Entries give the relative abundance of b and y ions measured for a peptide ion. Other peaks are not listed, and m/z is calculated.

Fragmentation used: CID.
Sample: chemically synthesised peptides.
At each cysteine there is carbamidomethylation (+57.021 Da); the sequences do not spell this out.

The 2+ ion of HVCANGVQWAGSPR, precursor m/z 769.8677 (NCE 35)
mz 237.135 intensity 14 "b2"
mz 272.172 intensity 5 "y2"
mz 359.204 intensity 3 "y3"
mz 397.165 intensity 2 "b3"
mz 401.204 intensity 1 "y7++"
mz 416.225 intensity 10 "y4"
mz 450.738 intensity 1 "y8++"
mz 468.202 intensity 5 "b4"
mz 479.249 intensity 1 "y9++"
mz 487.262 intensity 11 "y5"
mz 536.270 intensity 1 "y10++"
mz 562.259 intensity 1 "b10++"
mz 582.245 intensity 6 "b5"
mz 634.285 intensity 1 "b12++"
mz 639.267 intensity 5 "b6"
mz 651.804 intensity 1 "y12++"
mz 673.342 intensity 15 "y6"
mz 701.338 intensity 7 "y13++"
mz 738.335 intensity 24 "b7"
mz 801.400 intensity 20 "y7"
mz 866.394 intensity 9 "b8"
mz 900.469 intensity 6 "y8"
mz 957.490 intensity 17 "y9"
mz 1052.473 intensity 7 "b9"
mz 1071.533 intensity 17 "y10"
mz 1123.510 intensity 8 "b10"
mz 1142.570 intensity 24 "y11"
mz 1180.532 intensity 4 "b11"
mz 1267.564 intensity 8 "b12"
mz 1302.601 intensity 100 "y12"
mz 1364.616 intensity 1 "b13"
mz 1401.669 intensity 9 "y13"

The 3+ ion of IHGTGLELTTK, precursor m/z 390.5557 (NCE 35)
mz 126.079 intensity 1 "b2++"
mz 147.113 intensity 3 "y1"
mz 175.108 intensity 1 "y3++"
mz 205.113 intensity 1 "b4++"
mz 231.650 intensity 22 "y4++"
mz 248.160 intensity 10 "y2"
mz 251.150 intensity 2 "b2"
mz 290.166 intensity 60 "b6++"
mz 296.171 intensity 21 "y5++"
mz 308.172 intensity 1 "b3"
mz 349.208 intensity 49 "y3"
mz 352.713 intensity 5 "y6++"
mz 354.687 intensity 100 "b7++"
mz 381.224 intensity 2 "y7++"
mz 409.219 intensity 2 "b4"
mz 411.229 intensity 49 "b8++"
mz 431.748 intensity 1 "y8++"
mz 460.258 intensity 1 "y9++"
mz 461.753 intensity 5 "b9++"
mz 462.292 intensity 95 "y4"
mz 466.241 intensity 18 "b5"
mz 512.277 intensity 2 "b10++"
mz 528.788 intensity 1 "y10++"
mz 579.325 intensity 41 "b6"
mz 591.335 intensity 51 "y5"
mz 704.419 intensity 1 "y6"
mz 708.367 intensity 21 "b7"
mz 761.440 intensity 1 "y7"
mz 821.452 intensity 1 "b8"

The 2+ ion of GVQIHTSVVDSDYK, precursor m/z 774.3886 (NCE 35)
mz 285.156 intensity 33 "b3"
mz 310.176 intensity 50 "y2"
mz 362.193 intensity 1 "b7++"
mz 398.240 intensity 11 "b4"
mz 413.203 intensity 2 "y7++"
mz 425.203 intensity 8 "y3"
mz 461.261 intensity 3 "b9++"
mz 507.243 intensity 27 "y9++"
mz 512.235 intensity 52 "y4"
mz 535.299 intensity 35 "b5"
mz 562.291 intensity 1 "b11++"
mz 575.772 intensity 19 "y10++"
mz 627.262 intensity 42 "y5"
mz 632.314 intensity 26 "y11++"
mz 636.346 intensity 50 "b6"
mz 696.344 intensity 27 "y12++"
mz 701.336 intensity 19 "b13++"
mz 723.378 intensity 13 "b7"
mz 726.330 intensity 56 "y6"
mz 822.447 intensity 18 "b8"
mz 825.399 intensity 17 "y7"
mz 912.431 intensity 50 "y8"
mz 921.515 intensity 27 "b9"
mz 1013.479 intensity 94 "y9"
mz 1036.542 intensity 49 "b10"
mz 1123.574 intensity 8 "b11"
mz 1150.537 intensity 100 "y10"
mz 1238.601 intensity 74 "b12"
mz 1263.622 intensity 25 "y11"
mz 1391.680 intensity 5 "y12"
mz 1401.664 intensity 17 "b13"

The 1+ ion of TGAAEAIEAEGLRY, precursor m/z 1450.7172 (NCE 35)
mz 430.193 intensity 1 "b5"
mz 451.266 intensity 1 "y3"
mz 501.230 intensity 3 "b6"
mz 508.288 intensity 36 "y4"
mz 614.314 intensity 3 "b7"
mz 637.330 intensity 4 "y5"
mz 708.367 intensity 61 "y6"
mz 743.357 intensity 3 "b8"
mz 814.394 intensity 4 "b9"
mz 837.410 intensity 5 "y7"
mz 943.437 intensity 3 "b10"
mz 950.494 intensity 5 "y8"
mz 1000.458 intensity 5 "b11"
mz 1021.531 intensity 100 "y9"
mz 1113.542 intensity 4 "b12"
mz 1150.574 intensity 5 "y10"
mz 1221.611 intensity 7 "y11"
mz 1269.643 intensity 50 "b13"
mz 1292.648 intensity 25 "y12"
mz 1349.670 intensity 8 "y13"